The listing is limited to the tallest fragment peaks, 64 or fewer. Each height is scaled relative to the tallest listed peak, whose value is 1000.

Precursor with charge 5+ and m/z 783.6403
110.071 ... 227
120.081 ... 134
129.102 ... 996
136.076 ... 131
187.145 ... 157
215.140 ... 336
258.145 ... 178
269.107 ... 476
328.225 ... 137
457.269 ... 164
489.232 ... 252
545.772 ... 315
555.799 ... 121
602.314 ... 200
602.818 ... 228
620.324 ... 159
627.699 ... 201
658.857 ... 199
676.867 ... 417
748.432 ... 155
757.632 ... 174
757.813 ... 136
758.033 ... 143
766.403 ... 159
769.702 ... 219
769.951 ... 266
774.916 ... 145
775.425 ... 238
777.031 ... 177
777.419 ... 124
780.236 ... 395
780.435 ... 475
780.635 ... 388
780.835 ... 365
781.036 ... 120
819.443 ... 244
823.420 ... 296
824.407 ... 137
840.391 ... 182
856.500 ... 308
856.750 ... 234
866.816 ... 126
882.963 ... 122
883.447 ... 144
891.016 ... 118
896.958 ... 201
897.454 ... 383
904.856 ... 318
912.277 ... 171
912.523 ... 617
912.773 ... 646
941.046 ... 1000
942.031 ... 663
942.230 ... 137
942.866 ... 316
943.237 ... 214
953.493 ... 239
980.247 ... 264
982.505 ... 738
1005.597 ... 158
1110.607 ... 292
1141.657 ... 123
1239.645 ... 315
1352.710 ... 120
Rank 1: MHSHPLHHLLIVDDFLKPEEAGTLRVEGIKLIQK (probable)
Molecular formula: C178H289N49O48S; Calculated mass: 3913.1400 Da; Backbone bonds with an ion: 10 of 33; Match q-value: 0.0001; Protein match: Coenzyme F420 hydrogenase subunit alpha (fruA, Q6LXG9); Organism: Methanococcus maripaludis
Peak annotations:
- y17++, 941.05
- y1-H2O, 129.10
- b2, 269.11
- prec-NH3^5 isotope, 780.44
- prec-NH3^5, 780.24
- prec-NH3^5 2nd isotope, 780.64
- b15++ isotope, 897.45
- prec-NH3^5 3rd isotope, 780.84
- b9++, 545.77
- b14++, 823.42
- b8++, 489.23
- b16++, 953.49
- b10++ isotope, 602.82
- Imm-H, 110.07
- b15++, 896.96
- y17+++, 627.70
- b10++, 602.31
- b11++, 658.86
- b7, 840.39
- y2-NH3, 258.15
- Imm-F, 120.08
- y23+++, 866.82

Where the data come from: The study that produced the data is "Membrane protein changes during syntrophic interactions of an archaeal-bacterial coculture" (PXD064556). Organisms in this study: Nitratidesulfovibrio vulgaris str. Hildenborough and Methanococcus maripaludis S2. Sample details: treatment: monoculture; material: whole cells; medium: CCMA medium, anaerobic, 37 °C; time: stationary phase. Protease for the digest: trypsin. The instrument in this experiment was Orbitrap Exploris 480; ions were fragmented by HCD.